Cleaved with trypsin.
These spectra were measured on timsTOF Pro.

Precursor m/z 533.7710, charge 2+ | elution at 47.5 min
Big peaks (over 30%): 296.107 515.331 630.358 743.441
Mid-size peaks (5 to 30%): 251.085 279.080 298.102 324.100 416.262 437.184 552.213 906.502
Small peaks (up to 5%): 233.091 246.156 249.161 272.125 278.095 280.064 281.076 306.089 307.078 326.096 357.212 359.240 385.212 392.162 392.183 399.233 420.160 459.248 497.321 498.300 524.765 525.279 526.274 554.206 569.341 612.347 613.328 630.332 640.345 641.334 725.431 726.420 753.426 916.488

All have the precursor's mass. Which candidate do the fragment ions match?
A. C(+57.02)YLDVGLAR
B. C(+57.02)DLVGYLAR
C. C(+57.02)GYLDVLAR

Candidate A: C(+57.02)YLDVGLAR.

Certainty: almost certain
Assignments:
- y2, 246.156
- y3, 359.240
- y4, 416.262
- y5, 515.331
- y6, 630.358
- y7, 743.441
- y8, 906.502
- b2, 324.100
- b3, 437.184
- b4, 552.213
- y4-NH3, 399.233
- y5-NH3, 498.300
- y6-H2O, 612.347
- y6-NH3, 613.328
- y7-H2O, 725.431
- y7-NH3, 726.420
- b2-H2O, 306.089
- a2, 296.107
- precursor-H2O 2+, 524.765
- internal DVG, 272.125
- internal YLD, 392.183